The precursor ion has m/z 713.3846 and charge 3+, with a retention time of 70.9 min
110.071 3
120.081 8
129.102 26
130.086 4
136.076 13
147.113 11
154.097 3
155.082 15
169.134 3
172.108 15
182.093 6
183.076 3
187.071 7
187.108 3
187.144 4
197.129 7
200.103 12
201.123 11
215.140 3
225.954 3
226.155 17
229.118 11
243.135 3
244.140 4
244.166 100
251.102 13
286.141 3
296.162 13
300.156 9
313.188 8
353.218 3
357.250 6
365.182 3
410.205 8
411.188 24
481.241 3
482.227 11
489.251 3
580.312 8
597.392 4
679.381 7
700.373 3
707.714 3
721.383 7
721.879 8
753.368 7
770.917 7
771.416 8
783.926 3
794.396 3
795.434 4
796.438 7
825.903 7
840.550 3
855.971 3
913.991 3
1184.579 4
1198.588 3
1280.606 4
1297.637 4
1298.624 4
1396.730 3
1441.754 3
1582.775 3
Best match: QALDAVVDEDNQKLEIIPK (99%)
Modified residues: none; Chemical formula: C93H156N24O33; Calculated mass: 2137.1267 Da; Protein's organism: Solanum lycopersicum
Interpreted peaks:
y1-H2O	129.102
y1-NH3	130.086
y1	147.113
a2	172.108
b2-H2O	182.093
b2-NH3	183.076
internal-DA	187.071
b2	200.103
internal-LD-CO	201.123
internal-LE-CO	215.140
y2-H2O	226.155
internal-LD	229.118
internal-LE	243.135
y2	244.166
internal-DAV	286.141
b3-NH3	296.162
internal-ALD	300.156
b3	313.188
y3	357.250
b4-H2O	410.205
b4-NH3	411.188
b5-H2O	481.241
b5-NH3	482.227
b6-H2O	580.312
b7-H2O	679.381
prec-NH3^3	707.714
y12^2	721.383
y12^2+i	721.879
y13^2	770.917
y13^2+i	771.416
b8-H2O	794.396
b15-H2O^2	825.903
y7	840.550
y15^2	855.971
y12	1441.754

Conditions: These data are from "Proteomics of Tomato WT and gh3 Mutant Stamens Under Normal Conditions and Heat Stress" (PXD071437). The sample under study is from Solanum lycopersicum. Proteomes of tomato Micro-Tom wild type and gh3 mutant stamens are compared. Stamens from 10 mm buds were sampled under normal conditions and after 5 days of heat stress. The design tests genotype and heat effects. The sample: strain: Micro-Tom; material: stamens from 10 mm floral buds. Digestion enzyme: trypsin. Mass spectrometer used: Q Exactive.